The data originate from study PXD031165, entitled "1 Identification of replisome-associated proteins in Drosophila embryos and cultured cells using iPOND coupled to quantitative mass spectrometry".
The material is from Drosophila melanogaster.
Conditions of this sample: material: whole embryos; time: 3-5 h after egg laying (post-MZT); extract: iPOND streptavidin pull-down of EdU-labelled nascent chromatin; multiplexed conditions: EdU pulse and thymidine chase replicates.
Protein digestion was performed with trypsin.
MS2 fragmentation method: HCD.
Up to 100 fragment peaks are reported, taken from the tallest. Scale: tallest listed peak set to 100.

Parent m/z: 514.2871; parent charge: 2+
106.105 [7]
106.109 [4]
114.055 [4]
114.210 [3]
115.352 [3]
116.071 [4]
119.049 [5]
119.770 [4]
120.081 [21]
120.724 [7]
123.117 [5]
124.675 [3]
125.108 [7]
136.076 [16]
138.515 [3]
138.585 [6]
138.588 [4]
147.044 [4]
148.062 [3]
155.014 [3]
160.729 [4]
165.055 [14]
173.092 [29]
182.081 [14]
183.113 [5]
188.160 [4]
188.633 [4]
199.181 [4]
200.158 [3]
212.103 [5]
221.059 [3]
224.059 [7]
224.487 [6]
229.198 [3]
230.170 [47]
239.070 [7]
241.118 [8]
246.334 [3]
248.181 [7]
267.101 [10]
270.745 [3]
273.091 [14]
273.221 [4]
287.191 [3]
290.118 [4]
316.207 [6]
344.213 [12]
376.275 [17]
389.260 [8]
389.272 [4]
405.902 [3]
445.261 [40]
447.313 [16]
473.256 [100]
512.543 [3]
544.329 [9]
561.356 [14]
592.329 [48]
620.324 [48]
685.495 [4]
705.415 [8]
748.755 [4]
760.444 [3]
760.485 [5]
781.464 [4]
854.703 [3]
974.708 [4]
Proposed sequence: (tmt)-GGEFILY (confidence 85%)
Modified residues: a TMT 6/10/11-plex tag on the N-terminus
Elemental formula: C47[13C]4H75N8[15N]O13
Calculated mass: 1026.5589 Da
Precursor error: +0.7 ppm
Bond coverage: 5 of 6
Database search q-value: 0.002
Observed mass: 1026.560 Da
Specificity: one end was not made by the enzyme
Interpreted peaks: 120.081 is immonium F; 136.076 is immonium Y; 182.081 is y1; 230.170 is intact tag; 287.191 is b1; 344.213 is b2; 445.261 is a3; 473.256 is b3; 592.329 is a4; 620.324 is b4